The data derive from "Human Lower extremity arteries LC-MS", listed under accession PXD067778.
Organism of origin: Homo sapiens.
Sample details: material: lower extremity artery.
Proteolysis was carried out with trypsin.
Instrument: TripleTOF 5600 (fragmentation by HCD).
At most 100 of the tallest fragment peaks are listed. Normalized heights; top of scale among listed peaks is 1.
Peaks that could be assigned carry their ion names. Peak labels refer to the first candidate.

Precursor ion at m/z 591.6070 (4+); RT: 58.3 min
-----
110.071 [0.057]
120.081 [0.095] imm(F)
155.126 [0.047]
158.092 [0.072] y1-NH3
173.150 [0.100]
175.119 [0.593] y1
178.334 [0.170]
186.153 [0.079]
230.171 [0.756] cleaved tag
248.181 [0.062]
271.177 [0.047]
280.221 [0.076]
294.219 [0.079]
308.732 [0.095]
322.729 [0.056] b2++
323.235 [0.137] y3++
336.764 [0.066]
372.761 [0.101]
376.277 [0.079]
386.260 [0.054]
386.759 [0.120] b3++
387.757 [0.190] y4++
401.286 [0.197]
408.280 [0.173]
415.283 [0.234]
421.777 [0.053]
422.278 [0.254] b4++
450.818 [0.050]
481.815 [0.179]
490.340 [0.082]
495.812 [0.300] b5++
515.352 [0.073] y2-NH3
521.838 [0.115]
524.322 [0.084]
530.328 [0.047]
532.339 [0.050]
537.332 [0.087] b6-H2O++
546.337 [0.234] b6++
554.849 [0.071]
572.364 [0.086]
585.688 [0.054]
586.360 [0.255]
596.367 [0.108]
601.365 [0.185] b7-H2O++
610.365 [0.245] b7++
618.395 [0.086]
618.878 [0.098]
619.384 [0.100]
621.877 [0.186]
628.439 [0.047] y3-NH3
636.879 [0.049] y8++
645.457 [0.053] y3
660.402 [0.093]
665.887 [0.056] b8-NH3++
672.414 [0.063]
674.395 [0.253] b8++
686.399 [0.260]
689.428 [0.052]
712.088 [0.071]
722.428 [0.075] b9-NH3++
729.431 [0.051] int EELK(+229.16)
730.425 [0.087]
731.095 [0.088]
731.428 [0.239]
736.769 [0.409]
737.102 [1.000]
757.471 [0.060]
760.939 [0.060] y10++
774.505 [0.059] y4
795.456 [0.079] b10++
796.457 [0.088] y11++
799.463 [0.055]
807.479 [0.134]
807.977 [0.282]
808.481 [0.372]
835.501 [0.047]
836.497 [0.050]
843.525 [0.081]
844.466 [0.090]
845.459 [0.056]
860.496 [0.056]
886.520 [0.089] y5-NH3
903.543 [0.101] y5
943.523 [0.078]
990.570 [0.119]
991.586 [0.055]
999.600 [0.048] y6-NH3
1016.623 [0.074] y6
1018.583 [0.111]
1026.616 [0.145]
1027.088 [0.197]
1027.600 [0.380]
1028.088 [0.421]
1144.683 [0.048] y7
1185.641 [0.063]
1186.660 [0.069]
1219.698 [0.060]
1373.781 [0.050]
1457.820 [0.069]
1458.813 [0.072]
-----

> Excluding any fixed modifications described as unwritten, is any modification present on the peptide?
The answer is yes: a TMT 6/10/11-plex tag on the N-terminus, a TMT 6/10/11-plex tag on K2 and a TMT 6/10/11-plex tag on K13.

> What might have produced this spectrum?
(+229.16)-GK(+229.16)QAFTQQIEELK(+229.16)R
Confidence in the match: 99%
Other candidates: n/a

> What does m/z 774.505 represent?
What appears at m/z 774.505 is y4, namely the last 4 residues (ELKR), charge 1+.